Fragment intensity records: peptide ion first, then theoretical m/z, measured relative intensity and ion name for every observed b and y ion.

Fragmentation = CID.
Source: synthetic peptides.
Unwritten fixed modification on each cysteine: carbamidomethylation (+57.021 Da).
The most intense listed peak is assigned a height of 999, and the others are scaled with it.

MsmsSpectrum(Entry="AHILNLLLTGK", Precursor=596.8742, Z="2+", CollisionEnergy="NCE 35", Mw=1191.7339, mz=np.array([984.6452,871.5612,209.1033,322.1874,758.4771,561.3557,775.4825,305.1819,888.5665,418.2660,531.3501,435.2714,662.3984,644.4341,989.6143,549.3143,495.3108,436.2842,204.1343,1046.6357,523.8215,388.2449,1121.7041,266.1787,275.1608]), intensity=np.array([999,923,482,480,377,188,166,157,155,151,120,101,98,83,68,63,48,41,36,33,10,4,1,1,1]), annotation=["y9","y8","b2","b3","y7","y10(2+)","b7","y3","b8","y4","y5","b4","b6","y6","b9","b5","b9(2+)","y8(2+)","y2","b10","b10(2+)","b7(2+)","y10","y5(2+)","b5(2+)"])

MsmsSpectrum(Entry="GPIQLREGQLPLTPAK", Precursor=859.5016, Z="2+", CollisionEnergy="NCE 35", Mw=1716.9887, mz=np.array([1092.6160,1403.8005,626.3872,315.2027,851.4734,1302.7528,979.5320,786.4489,725.9225,794.4519,702.4039,416.2504,739.4713,665.4093,924.5513,1209.6949,1053.5939,1571.8904,1322.7791,651.8801,782.4645,605.3511,509.3082,1450.8376,750.9303,1189.6688,546.8116,490.2696,396.2242,529.3344,434.2686,268.1656,527.3006,1563.9218,426.2403,867.5298]), intensity=np.array([999,675,529,365,295,207,170,134,116,110,91,84,84,82,69,60,53,38,28,27,22,20,19,19,17,15,14,12,12,12,7,7,5,4,3,3]), annotation=["b10","b13","y6","y3","b8","b12","b9","b15(2+)","y13(2+)","b7","b13(2+)","y4","y7","b6","y9","y11","y10","b15","y12","b12(2+)","y14(2+)","y11(2+)","b5","y13","b14(2+)","b11","b10(2+)","b9(2+)","b4","y5","y8(2+)","b3","y10(2+)","y14","b8(2+)","y8"])

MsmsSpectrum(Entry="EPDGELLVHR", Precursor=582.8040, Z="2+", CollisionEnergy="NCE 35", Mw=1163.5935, mz=np.array([412.2429,411.2463,312.1779,637.4144,524.3303,518.2827,469.7563,823.4785,175.1190,990.4891,853.4302,754.3618,938.5054,766.4570,528.1936,641.2777,319.2108,342.1296,399.1510,383.7321,227.1026,495.7482,1035.5582]), intensity=np.array([999,936,850,750,673,634,453,193,145,128,111,93,82,64,56,39,24,20,20,11,7,3,1]), annotation=["y7(2+)","y3","y2","y5","y4","y9(2+)","y8(2+)","y7","y1","b9","b8","b7","y8","y6","b5","b6","y5(2+)","b3","b4","y6(2+)","b2","b9(2+)","y9"])

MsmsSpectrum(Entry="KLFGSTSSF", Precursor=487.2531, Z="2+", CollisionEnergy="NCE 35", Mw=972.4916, mz=np.array([808.4199,166.0863,721.3879,732.3199,533.3082,253.1183,389.2547,585.2515,441.1980,242.1863,634.3559,446.2762,340.1503,404.7136,528.2300,845.4039,361.1976,267.1577]), intensity=np.array([999,450,445,413,377,336,333,330,296,199,193,125,92,90,59,13,13,8]), annotation=["b8","y1","b7","y7","b5","y2","b3","y6","y4","b2","b6","b4","y3","b8(2+)","y5","y8","b7(2+)","b5(2+)"])

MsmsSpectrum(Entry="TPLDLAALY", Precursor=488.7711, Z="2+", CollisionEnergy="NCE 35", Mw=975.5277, mz=np.array([795.4611,182.0812,682.3770,295.1652,611.3399,778.4345,540.3028,437.2395,366.2024,665.3505,427.2187,550.3235,312.1918,199.1077]), intensity=np.array([999,426,218,150,44,43,30,23,20,14,9,4,3,1]), annotation=["b8","y1","b7","y2","b6","y7","b5","y4","y3","y6","b4","y5","b3","b2"])

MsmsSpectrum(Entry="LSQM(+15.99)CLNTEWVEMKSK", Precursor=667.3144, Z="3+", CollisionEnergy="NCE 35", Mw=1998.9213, mz=np.array([836.3806,943.9259,900.4099,762.8629,622.3229,626.3055,907.4706,721.3913,682.8476,454.2390,493.2803,636.2480,569.2841,927.4152,1093.4652,863.3750,749.3320,476.2173,1036.5132,329.1819,201.1234,362.2398,883.8992,964.4227,361.1993,234.1448,1279.5446,1137.5609,1251.6038,247.1438,1364.6879,1638.6960,1378.6130,1524.7185,1507.6555]), intensity=np.array([999,592,574,571,287,272,243,218,158,157,130,120,92,88,85,74,67,63,43,39,37,33,32,30,30,27,21,19,15,7,6,6,4,1,1]), annotation=["y13(2+)","y15(2+)","y14(2+)","y12(2+)","y5","y10(2+)","y7","y6","y11(2+)","y7(2+)","y4","b5","y9(2+)","b15(2+)","b9","b7","b6","b4","y8","b3","b2","y3","b14(2+)","b8","y6(2+)","y2","b10","y9","y10","y4(2+)","y11","b13","b11","y12","b12"])

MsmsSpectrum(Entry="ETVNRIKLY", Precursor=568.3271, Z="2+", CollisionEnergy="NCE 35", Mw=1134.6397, mz=np.array([477.7902,841.4890,295.1652,713.3940,503.8058,453.2820,423.2602,806.4883,536.3442,182.0812,905.5567,600.3100,421.2481,954.5731,692.4454,403.7478,231.0975,330.1660,346.7263,1006.6044,357.2007]), intensity=np.array([999,486,277,158,152,124,116,95,83,73,71,59,54,33,24,20,15,10,7,5,5]), annotation=["b8(2+)","b7","y2","b6","y8(2+)","y7(2+)","y3","y6","y4","y1","y7","b5","b7(2+)","b8","y5","y6(2+)","b2","b3","y5(2+)","y8","b6(2+)"])

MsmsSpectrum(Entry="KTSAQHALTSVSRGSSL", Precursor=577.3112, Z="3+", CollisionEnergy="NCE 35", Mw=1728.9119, mz=np.array([792.4210,801.4157,893.4687,419.2325,606.3206,606.3226,362.6905,363.1874,705.3890,1006.5527,756.3999,327.1719,513.2723,750.8919,799.9159,684.3731,653.3365,562.8066,519.2885,724.3737,396.7141,707.3759,1077.5898,837.4577,516.2776,447.2380,388.2191,219.1339,1025.5375,938.5054,230.1499,671.8573,1214.6488,539.2986,306.1660,260.1479,317.1819,1342.7074,303.6639,1124.6058,1211.6378,1367.7390,1413.7445,1500.7765]), intensity=np.array([999,870,760,683,605,605,548,548,297,296,295,276,254,216,184,175,162,157,136,112,83,77,70,63,62,44,43,42,20,17,16,14,9,8,5,5,5,2,1,1,1,1,1,1]), annotation=["y8","y16(2+)","y9","b8(2+)","y6","b12(2+)","b7(2+)","y4","y7","y10","b15(2+)","b6(2+)","b10(2+)","y15(2+)","b16(2+)","b13(2+)","b6","b11(2+)","y5","b7","y8(2+)","y14(2+)","y11","b8","b5","y9(2+)","b4","y2","b10","b9","b2","y13(2+)","y12","y11(2+)","y3","y5(2+)","b3","y13","y6(2+)","b11","b12","b13","y14","y15"])